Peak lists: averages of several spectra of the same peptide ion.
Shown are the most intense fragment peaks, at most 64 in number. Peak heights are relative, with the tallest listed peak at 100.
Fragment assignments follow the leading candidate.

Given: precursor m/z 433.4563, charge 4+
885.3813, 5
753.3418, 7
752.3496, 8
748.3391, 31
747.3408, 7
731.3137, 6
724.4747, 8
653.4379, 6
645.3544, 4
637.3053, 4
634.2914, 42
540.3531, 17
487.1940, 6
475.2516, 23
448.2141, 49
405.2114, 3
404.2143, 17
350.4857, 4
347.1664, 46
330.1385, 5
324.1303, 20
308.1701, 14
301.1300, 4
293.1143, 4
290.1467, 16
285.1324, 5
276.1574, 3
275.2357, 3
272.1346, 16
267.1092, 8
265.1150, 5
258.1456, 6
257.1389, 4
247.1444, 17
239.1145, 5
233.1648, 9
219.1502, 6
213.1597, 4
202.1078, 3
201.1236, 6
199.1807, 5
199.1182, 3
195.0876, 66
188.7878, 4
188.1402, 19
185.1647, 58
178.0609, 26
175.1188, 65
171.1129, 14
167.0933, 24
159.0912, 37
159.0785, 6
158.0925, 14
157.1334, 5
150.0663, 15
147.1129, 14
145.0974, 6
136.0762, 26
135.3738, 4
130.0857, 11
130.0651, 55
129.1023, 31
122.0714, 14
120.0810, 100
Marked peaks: 175.12: y1, 290.15: y2, 347.17: y3, 448.21: y4, 634.29: y5, 748.34: y6, 885.38: y7, 731.31: y11^2, 213.16: b2, 158.09: y1-NH3, 272.13: y2-H2O, 330.14: y3-NH3, 185.16: a2, 159.08: int TG, 167.09: int GH-CO, 171.11: int IG, 195.09: int GH, 239.11: int HE-CO, 257.14: int FH-CO, 265.12: int EY-CO, 267.11: int HE, 285.13: int FH, 293.11: int EY, 301.13: int NW, 308.17: int IGH, 324.13: int GHE, 487.19: int GHEY, 120.08: imm. F, 136.08: imm. Y, 159.09: imm. W
Best candidate: VIGHEYFHNWTGN[+0.9840]R [confident]
Theoretical neutral mass: 1729.7961 Da
Source protein: Aminopeptidase N (pepN, P04825)

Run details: Organism of origin: Escherichia coli. Frag. method: HCD.